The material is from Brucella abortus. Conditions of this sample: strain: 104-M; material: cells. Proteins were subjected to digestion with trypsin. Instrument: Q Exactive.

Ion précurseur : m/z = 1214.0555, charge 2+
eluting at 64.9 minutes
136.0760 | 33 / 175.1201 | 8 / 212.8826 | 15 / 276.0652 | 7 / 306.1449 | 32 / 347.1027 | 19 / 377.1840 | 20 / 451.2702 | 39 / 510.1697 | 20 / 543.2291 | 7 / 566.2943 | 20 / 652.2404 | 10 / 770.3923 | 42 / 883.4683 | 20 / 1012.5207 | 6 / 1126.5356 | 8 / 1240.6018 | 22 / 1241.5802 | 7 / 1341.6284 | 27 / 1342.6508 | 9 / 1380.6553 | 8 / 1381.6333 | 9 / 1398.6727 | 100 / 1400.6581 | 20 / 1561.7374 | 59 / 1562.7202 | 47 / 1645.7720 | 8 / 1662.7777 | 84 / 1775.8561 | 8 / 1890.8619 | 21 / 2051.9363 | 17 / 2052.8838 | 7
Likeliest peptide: AAYAC(+57.02)DITYGTNNELGFDYLR (confidence 99%)
Molecular formula: C107H155N27O36S
Monoisotopic mass: 2426.0849 Da
Precursor mass error: +4.8 ppm
Cleavages seen: 16 of 20
Protein's organism: Brucella abortus
Matched peaks:
Y immonium 136.08
y1 175.12
internal C(+57.02)D 276.07
b3 306.14
internal AC(+57.02)D 347.10
b4 377.18
y3 451.27
internal YAC(+57.02)D 510.17
y4 566.29
b6 652.24
y6 770.39
y7 883.47
y8 1012.52
y9 1126.54
y10 1240.60
y11 1341.63
y12-H2O 1380.66
y12-NH3 1381.63
y12 1398.67
y13 1561.74
y14-NH3 1645.77
y14 1662.78
y15 1775.86
y16 1890.86